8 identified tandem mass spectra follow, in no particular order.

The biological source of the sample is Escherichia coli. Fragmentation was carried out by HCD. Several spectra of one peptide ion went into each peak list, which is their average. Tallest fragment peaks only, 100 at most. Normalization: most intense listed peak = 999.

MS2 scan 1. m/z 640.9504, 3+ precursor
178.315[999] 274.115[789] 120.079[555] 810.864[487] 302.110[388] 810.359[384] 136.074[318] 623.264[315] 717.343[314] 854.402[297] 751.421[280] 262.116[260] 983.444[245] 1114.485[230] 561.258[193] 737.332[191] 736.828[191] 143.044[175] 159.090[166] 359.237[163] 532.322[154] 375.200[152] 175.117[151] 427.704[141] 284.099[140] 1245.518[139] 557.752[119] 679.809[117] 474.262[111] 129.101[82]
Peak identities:
- 175.117: y1
- 359.237: y3
- 474.262: y4
- 717.343: y6
- 854.402: y7
- 427.704: y7^2
- 983.444: y8
- 1114.485: y9
- 1245.518: y10
- 623.264: y10^2
- 679.809: y11^2
- 736.828: y12^2
- 810.359: y13^2
- 302.110: b2
- 284.099: b2-H2O
- 274.115: a2
- 262.116: FN internal
- 375.200: FNL internal
- 120.079: immonium F
- 159.090: immonium W
- 737.332: y12^2 13C
- 810.864: y13^2 13C
Putative peptide: N(deam)WFNLMMEHQDDLAR [high]
PTMs: deamidation on N1
Elemental formula: C83H121N23O26S2
Order taken from the database: N1-W2, Q10-D11, L13-A14

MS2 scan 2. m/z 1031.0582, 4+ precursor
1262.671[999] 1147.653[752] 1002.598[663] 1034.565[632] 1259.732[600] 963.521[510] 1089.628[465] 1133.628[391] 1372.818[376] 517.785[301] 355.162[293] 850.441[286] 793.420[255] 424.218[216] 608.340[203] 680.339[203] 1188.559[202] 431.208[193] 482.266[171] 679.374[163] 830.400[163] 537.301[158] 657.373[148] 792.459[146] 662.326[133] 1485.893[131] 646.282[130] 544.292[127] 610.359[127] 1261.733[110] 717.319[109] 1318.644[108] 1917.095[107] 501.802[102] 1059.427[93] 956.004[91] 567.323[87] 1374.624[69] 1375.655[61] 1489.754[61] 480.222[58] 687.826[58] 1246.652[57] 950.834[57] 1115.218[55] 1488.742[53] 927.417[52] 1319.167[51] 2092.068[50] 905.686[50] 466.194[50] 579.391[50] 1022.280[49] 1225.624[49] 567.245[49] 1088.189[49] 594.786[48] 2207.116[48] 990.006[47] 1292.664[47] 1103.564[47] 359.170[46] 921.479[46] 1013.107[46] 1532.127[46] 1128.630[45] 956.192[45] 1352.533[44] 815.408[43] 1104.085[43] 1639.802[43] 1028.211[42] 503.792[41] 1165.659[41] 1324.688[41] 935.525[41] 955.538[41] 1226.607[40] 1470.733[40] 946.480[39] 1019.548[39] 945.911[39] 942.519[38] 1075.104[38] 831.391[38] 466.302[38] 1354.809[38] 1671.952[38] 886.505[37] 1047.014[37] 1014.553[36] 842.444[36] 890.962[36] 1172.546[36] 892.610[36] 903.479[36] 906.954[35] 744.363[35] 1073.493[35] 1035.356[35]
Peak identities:
- 424.218: y3
- 537.301: y4
- 608.340: y5
- 679.374: y6
- 792.459: y7
- 1002.598: y9
- 501.802: y9^2
- 1089.628: y10
- 1259.732: y12
- 1372.818: y13
- 1485.893: y14
- 480.222: b4
- 567.245: b5
- 680.339: b6
- 793.420: b7
- 850.441: b8
- 963.521: b9
- 482.266: b9^2
- 1034.565: b10
- 517.785: b10^2
- 1133.628: b11
- 567.323: b11^2
- 1262.671: b12
- 990.006: b18^2
- 2092.068: b19
- 1103.564: b20^2
- 1225.624: b22^2
- 1318.644: b23^2
- 1128.630: y11-H2O
- 1354.809: y13-H2O
- 662.326: b6-H2O
- 935.525: a9
- 355.162: PEQ internal
- 359.170: NPF internal
- 431.208: PFW internal
- 466.302: PILAA internal
- 544.292: PFWI internal
- 579.391: PILAAI internal
- 646.282: PEQYQ internal
- 657.373: PFWII internal
- 717.319: PEQYQA internal
- 1319.167: b23^2 13C
Putative peptide: NVEHSILGLAVEPEQYQALNPFWIIIGSPILAAIYNK [very high]
PTMs: none
Elemental formula: C194H298N46O53
Order taken from the database: N1-H4, P13-A18, P21-F22, I26-G27, P29-I30, Y35-K37

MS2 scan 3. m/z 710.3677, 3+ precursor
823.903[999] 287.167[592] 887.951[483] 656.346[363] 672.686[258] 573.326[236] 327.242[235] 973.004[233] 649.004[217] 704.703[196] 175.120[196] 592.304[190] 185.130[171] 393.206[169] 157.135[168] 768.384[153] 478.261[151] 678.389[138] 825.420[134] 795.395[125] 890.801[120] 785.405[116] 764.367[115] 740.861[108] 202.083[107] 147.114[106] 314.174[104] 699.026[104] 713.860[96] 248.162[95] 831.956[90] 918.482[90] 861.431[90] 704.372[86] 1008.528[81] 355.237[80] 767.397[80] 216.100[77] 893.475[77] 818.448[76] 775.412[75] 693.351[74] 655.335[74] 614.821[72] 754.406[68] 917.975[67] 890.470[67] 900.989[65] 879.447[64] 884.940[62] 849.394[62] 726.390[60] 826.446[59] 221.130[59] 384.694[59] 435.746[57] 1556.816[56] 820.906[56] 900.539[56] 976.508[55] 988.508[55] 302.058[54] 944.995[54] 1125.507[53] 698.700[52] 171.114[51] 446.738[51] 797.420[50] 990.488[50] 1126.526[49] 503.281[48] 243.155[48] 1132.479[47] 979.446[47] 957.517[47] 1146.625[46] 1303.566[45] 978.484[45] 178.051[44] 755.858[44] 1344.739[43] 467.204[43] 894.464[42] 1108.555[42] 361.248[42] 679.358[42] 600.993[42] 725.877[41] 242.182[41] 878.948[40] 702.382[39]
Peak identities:
- 147.114: y1
- 248.162: y2
- 361.248: y3
- 725.877: y11^2
- 775.412: y12^2
- 831.956: y13^2
- 957.517: y15^2
- 216.100: b2
- 467.204: b4
- 679.358: b6
- 764.367: b12^2
- 820.906: b13^2
- 884.940: b14^2
- 755.858: b12-NH3^2
- 704.372: precursor-H2O^3
- 704.703: precursor-NH3^3
- 726.390: y11^2 13C
Putative peptide: NTNHLVYRDNWNIQLTK [high]
PTMs: none
Elemental formula: C94H145N29O28
Order taken from the database: N1-T2, N3-H4, Y7-N12

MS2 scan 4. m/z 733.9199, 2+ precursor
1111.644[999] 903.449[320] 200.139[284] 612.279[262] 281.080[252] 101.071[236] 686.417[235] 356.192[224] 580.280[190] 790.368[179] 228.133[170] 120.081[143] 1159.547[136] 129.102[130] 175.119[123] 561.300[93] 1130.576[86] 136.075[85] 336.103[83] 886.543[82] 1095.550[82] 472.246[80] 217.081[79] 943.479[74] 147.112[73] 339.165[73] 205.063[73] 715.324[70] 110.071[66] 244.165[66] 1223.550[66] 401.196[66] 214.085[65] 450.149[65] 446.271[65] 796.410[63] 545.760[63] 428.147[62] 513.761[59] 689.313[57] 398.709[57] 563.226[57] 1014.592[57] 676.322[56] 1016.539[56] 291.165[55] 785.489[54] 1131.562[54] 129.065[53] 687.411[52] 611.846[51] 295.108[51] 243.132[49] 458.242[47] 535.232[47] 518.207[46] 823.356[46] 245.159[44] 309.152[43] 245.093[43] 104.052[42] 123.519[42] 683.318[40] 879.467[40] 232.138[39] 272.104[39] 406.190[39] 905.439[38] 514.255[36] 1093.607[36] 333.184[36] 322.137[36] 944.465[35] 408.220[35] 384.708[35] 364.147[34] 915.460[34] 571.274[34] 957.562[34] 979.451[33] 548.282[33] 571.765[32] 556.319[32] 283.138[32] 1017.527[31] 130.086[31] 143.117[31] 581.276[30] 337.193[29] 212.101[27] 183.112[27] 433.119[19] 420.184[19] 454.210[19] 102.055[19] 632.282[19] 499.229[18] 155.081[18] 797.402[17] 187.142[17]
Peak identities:
- 175.119: y1
- 686.417: y6
- 785.489: y7
- 886.543: y8
- 957.562: y9
- 1014.592: y10
- 1111.644: y11
- 556.319: y11^2
- 228.133: b2
- 356.192: b3
- 611.846: y12-NH3^2
- 339.165: b3-NH3
- 200.139: a2
- 283.138: QPG internal
- 101.071: immonium Q
- 687.411: y6 13C
Putative peptide: NLQPGATVPVTLTR [very high]
PTMs: none
Elemental formula: C64H111N19O20
Order taken from the database: N1-L2, P9-T13

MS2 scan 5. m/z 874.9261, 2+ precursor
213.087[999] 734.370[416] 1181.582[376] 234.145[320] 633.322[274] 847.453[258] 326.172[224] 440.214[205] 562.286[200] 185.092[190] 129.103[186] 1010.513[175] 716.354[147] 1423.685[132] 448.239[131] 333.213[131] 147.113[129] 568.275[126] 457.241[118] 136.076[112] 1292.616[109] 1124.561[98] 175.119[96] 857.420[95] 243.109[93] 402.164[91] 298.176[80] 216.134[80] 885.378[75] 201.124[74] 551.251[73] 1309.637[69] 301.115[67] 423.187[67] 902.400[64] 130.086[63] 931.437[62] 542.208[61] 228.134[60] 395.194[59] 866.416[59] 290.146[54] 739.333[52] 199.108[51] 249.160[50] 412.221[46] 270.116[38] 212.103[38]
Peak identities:
- 147.113: y1
- 234.145: y2
- 333.213: y3
- 448.239: y4
- 562.286: y5
- 633.322: y6
- 734.370: y7
- 847.453: y8
- 1010.513: y9
- 1124.561: y10
- 1181.582: y11
- 1309.637: y12
- 1423.685: y13
- 213.087: b2
- 326.172: b3
- 440.214: b4
- 568.275: b5
- 739.333: b7
- 902.400: b8
- 129.103: y1-H2O
- 130.086: y1-NH3
- 216.134: y2-H2O
- 716.354: y7-H2O
- 1292.616: y12-NH3
- 423.187: b4-NH3
- 551.251: b5-NH3
- 885.378: b8-NH3
- 185.092: a2
- 298.176: a3
- 412.221: a4
- 866.416: precursor-NH3^2
- 228.134: IN internal
- 243.109: NQ internal
- 301.115: AND internal
- 402.164: TAND internal
- 136.076: immonium Y
Putative peptide: PDINQGNYLTANDVSK [very high]
PTMs: none
Elemental formula: C74H117N21O28
Order taken from the database: P1-D2

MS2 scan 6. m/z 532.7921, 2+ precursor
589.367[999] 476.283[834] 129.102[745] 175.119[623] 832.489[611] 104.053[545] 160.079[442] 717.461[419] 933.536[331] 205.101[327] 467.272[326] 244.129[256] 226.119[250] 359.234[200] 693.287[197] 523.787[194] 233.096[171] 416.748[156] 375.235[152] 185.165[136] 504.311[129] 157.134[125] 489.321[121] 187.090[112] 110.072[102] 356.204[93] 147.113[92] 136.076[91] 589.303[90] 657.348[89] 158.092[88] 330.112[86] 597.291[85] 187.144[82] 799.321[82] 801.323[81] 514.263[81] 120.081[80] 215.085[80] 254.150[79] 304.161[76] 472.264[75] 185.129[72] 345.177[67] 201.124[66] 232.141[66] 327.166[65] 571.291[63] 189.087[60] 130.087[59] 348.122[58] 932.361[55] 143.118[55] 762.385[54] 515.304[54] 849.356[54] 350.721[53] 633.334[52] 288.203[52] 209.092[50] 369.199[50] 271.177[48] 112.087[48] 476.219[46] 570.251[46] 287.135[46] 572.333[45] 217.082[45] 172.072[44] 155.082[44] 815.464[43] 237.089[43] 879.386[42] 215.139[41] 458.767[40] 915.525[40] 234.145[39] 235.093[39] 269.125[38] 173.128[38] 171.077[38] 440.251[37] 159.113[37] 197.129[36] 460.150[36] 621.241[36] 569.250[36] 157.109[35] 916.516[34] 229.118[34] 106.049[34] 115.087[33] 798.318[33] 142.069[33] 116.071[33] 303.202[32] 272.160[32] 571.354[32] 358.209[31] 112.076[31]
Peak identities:
- 175.119: y1
- 288.203: y2
- 375.235: y3
- 476.283: y4
- 589.367: y5
- 717.461: y6
- 359.234: y6^2
- 832.489: y7
- 416.748: y7^2
- 933.536: y8
- 467.272: y8^2
- 233.096: b2
- 348.122: b3
- 476.219: b4
- 589.303: b5
- 157.109: y1-H2O
- 158.092: y1-NH3
- 271.177: y2-NH3
- 358.209: y3-NH3
- 571.354: y5-H2O
- 350.721: y6-NH3^2
- 815.464: y7-NH3
- 915.525: y8-H2O
- 916.516: y8-NH3
- 215.085: b2-H2O
- 330.112: b3-H2O
- 571.291: b5-H2O
- 205.101: a2
- 523.787: precursor-H2O^2
- 171.077: TS-H2O internal
- 173.128: SL-CO internal
- 187.144: LT-CO internal
- 189.087: TS internal
- 197.129: LT-H2O internal
- 201.124: SL internal
- 215.139: LT internal
- 217.082: TD internal
- 244.129: DK internal
- 327.166: TDK-H2O internal
- 345.177: TDK internal
- 104.053: immonium M
- 112.087: immonium R-NH3
Putative peptide: MTDKLTSLR [very high]
PTMs: none
Elemental formula: C44H81N13O15S
Order taken from the database: none

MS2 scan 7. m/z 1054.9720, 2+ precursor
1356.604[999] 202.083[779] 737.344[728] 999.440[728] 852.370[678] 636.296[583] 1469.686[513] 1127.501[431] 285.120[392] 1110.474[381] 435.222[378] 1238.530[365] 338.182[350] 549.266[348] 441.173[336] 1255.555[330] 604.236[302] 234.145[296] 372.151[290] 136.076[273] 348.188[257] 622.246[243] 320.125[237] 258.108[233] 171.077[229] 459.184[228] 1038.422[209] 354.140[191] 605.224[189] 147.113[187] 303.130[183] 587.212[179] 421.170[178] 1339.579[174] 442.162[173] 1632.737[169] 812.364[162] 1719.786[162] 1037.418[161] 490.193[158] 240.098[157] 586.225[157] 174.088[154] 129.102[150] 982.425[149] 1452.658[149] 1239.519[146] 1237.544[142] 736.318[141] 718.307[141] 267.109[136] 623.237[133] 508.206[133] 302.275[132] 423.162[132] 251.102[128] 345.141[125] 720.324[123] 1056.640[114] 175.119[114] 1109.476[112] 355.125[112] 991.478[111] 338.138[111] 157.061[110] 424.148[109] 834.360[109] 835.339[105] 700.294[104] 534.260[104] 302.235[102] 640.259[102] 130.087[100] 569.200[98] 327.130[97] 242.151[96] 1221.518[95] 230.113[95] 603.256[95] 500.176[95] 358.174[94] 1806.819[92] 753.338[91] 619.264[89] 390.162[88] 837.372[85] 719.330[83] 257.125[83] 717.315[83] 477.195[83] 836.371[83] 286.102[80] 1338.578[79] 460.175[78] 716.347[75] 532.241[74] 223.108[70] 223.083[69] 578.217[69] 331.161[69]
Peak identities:
- 147.113: y1
- 234.145: y2
- 348.188: y3
- 435.222: y4
- 549.266: y5
- 636.296: y6
- 737.344: y7
- 852.370: y8
- 999.440: y9
- 1127.501: y10
- 1255.555: y11
- 1356.604: y12
- 1469.686: y13
- 1719.786: y15
- 1806.819: y16
- 202.083: b2
- 303.130: b3
- 390.162: b4
- 477.195: b5
- 640.259: b6
- 753.338: b7
- 129.102: y1-H2O
- 130.087: y1-NH3
- 331.161: y3-NH3
- 532.241: y5-NH3
- 619.264: y6-NH3
- 719.330: y7-H2O
- 720.324: y7-NH3
- 834.360: y8-H2O
- 835.339: y8-NH3
- 1237.544: y11-H2O
- 1238.530: y11-NH3
- 1339.579: y12-NH3
- 1452.658: y13-NH3
- 285.120: b3-H2O
- 286.102: b3-NH3
- 372.151: b4-H2O
- 459.184: b5-H2O
- 622.246: b6-H2O
- 623.237: b6-NH3
- 736.318: b7-NH3
- 836.371: b8-H2O
- 837.372: b8-NH3
- 174.088: a2
- 223.108: SY-CO internal
- 230.113: TQ internal
- 251.102: SY internal
- 257.125: QQ internal
- 320.125: SSY-H2O internal
- 338.138: SSY internal
- 358.174: TQQ internal
- 136.076: immonium Y
- 1239.519: y11-NH3 13C
Putative peptide: NSTSSYLTQQFDTSNSNSK [very high]
PTMs: none
Elemental formula: C86H133N25O37
Order taken from the database: N1-S2

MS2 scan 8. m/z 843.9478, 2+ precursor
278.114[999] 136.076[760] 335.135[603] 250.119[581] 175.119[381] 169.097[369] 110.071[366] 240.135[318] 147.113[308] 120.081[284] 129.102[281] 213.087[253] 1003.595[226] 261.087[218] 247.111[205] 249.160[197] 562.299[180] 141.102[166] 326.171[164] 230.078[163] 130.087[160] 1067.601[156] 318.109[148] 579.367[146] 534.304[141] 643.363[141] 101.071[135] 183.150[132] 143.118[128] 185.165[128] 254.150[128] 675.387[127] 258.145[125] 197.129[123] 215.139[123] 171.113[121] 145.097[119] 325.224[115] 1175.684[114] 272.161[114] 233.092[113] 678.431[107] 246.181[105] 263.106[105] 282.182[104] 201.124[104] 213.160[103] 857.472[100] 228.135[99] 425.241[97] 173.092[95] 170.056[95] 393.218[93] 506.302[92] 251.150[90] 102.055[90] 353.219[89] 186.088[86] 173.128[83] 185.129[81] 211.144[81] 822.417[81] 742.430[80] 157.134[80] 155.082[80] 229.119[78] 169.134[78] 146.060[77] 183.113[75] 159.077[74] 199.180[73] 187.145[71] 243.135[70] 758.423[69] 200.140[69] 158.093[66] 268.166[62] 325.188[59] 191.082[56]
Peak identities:
- 147.113: y1
- 246.181: y2
- 393.218: y3
- 506.302: y4
- 643.363: y5
- 742.430: y6
- 1067.601: y9
- 534.304: y9^2
- 278.114: b2
- 335.135: b3
- 129.102: y1-H2O
- 130.087: y1-NH3
- 579.367: y5-CH4SO
- 678.431: y6-CH4SO
- 1003.595: y9-CH4SO
- 1175.684: y11-CH4SO
- 261.087: b2-NH3
- 318.109: b3-NH3
- 250.119: a2
- 254.150: GIT-H2O internal
- 272.161: GIT internal
- 282.182: API internal
- 326.171: PID internal
- 425.241: PIDV internal
- 562.299: PIDVH internal
- 675.387: PIDVHL internal
- 110.071: immonium H
- 136.076: immonium Y
Putative peptide: NYGITAPIDVHLM(ox)VK [very high]
PTMs: oxidation on M13
Elemental formula: C76H123N19O22S
Order taken from the database: N1-Y2, I4-A6, P7-D9